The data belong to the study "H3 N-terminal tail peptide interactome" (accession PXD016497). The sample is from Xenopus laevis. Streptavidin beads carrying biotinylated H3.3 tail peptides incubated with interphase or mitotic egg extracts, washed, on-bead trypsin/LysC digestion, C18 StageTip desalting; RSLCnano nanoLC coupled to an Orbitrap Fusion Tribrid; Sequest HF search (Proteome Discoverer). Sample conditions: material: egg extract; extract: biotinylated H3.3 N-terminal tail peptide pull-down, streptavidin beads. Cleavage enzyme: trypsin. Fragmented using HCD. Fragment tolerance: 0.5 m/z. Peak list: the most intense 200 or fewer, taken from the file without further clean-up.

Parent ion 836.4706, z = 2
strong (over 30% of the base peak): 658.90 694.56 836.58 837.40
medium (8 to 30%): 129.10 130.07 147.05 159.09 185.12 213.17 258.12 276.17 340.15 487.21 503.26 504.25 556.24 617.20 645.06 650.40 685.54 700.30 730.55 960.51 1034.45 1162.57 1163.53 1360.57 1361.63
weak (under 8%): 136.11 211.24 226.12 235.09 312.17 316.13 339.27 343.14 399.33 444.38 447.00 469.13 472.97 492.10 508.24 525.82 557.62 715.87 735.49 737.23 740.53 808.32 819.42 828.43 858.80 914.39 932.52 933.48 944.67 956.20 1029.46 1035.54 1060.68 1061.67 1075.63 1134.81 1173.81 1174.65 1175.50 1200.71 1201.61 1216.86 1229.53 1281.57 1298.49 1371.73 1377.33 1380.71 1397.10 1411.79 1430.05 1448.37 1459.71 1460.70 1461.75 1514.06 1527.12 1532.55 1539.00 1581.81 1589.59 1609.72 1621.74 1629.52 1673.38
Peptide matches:
1. VIVWNTKDVILDEK (95%)
Modifications: none
Calculated mass: 1670.9243 Da
Precursor mass error: +1.4 ppm
Bond coverage: 7 of 13
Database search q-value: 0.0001
Fragment ions: 213.17 = b2; 129.10 = y1-H2O; 185.12 = a2; 730.55 = y12 2+; 276.17 = y2; 1360.57 = y11; 487.21 = y4-NH3; 147.05 = y1; 504.25 = y4; 1361.63 = y11 isotope; 617.20 = y5; 159.09 = immonium W; 258.12 = y2-H2O; 312.17 = b3; 1060.68 = y9; 1459.71 = y12; 1061.67 = y9 isotope; 1460.70 = y12 isotope